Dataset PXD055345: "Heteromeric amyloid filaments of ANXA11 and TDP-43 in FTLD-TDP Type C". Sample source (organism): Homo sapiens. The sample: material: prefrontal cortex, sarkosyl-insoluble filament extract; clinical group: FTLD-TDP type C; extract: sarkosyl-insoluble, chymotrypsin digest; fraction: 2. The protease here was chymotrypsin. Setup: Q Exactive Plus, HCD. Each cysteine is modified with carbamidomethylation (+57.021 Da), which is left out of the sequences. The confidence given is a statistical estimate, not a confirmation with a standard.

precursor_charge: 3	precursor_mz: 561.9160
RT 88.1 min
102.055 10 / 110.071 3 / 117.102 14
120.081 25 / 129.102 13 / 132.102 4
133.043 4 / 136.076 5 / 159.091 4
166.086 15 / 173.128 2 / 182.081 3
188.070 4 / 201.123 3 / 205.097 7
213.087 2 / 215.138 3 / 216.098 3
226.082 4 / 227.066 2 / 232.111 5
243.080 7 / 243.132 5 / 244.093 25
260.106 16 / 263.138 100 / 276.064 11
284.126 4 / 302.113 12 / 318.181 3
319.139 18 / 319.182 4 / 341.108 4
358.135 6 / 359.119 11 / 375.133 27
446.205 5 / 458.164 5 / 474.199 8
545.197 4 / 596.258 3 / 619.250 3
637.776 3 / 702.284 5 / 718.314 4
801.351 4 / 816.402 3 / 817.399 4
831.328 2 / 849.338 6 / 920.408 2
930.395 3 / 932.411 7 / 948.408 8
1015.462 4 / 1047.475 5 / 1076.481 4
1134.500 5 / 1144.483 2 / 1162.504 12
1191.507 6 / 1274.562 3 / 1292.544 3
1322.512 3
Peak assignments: 166.086 is y1 +F, 263.138 is y2 +P, 260.106 is b2 +VC, 375.133 is b3 +D, 474.199 is b4 +V, 816.402 is b7 +VSR, 1076.481 is b9 +ME, 1191.507 is b10 +D, 596.258 is b10^2, 1292.544 is b11 +T, 637.776 is b11-H2O^2, 232.111 is a2, 446.205 is a4, 276.064 is int CD, 102.055 is immonium E, 120.081 is immonium F, 133.043 is immonium C(cam)
Peptide call: VCDVVSRMEDTEPF, 0.99
Modified residues: only the fixed ones
Elemental formula: C70H110N18O26S2
Precursor error: -1.1 ppm
Matched intensity: 48%
Protein match: Guanine nucleotide-binding protein G(o) subunit alpha (GNAO1, P09471)
Observed mass: 1682.726 Da
Specificity: one end was not made by the enzyme
Order not shown by the fragments: V1-C2, V5-R7, M8-E9